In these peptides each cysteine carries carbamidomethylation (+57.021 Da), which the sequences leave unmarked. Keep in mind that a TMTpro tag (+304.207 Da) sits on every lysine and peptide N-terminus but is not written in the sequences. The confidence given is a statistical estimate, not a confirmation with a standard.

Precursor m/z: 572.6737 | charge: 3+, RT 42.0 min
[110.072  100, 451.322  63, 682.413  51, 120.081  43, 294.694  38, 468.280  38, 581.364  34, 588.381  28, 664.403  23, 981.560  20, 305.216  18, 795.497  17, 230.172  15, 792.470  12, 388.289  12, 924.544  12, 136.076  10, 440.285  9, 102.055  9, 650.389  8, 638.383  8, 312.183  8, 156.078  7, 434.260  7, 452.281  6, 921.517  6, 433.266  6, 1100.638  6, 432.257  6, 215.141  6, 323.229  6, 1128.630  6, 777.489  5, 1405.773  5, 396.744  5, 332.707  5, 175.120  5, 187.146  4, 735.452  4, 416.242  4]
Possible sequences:
* YLTLEGFHK: 99%
Theoretical neutral mass: 1714.9903 Da; Error: +5.2 ppm; Share of listed intensity explained: 84%; Backbone bonds with an ion: 8 of 8; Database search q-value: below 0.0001; From protein: HECT domain E3 ubiquitin protein ligase 4 (Hectd4, E9Q2E4)
Marked peaks: 102.055 -> imm(E) | 110.072 -> imm(H) | 120.081 -> imm(F) | 136.076 -> imm(Y) | 187.146 -> int(LT-CO) | 215.141 -> int(LT) | 294.694 -> y2++ | 305.216 -> whole tag | 396.744 -> y4++ | 440.285 -> a1 | 451.322 -> y1 | 468.280 -> b1 | 581.364 -> b2 | 588.381 -> y2 | 664.403 -> b3-H2O | 682.413 -> b3 | 735.452 -> y3 | 777.489 -> b4-H2O | 792.470 -> y4 | 795.497 -> b4 | 921.517 -> y5 | 924.544 -> b5 | 981.560 -> b6 | 1100.638 -> a7 | 1128.630 -> b7

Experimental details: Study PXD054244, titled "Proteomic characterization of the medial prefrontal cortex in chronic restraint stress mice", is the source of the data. The sample was prepared from Mus musculus. Sample conditions: material: medial prefrontal cortex. Digestion protease: trypsin. Run on Orbitrap Fusion Lumos.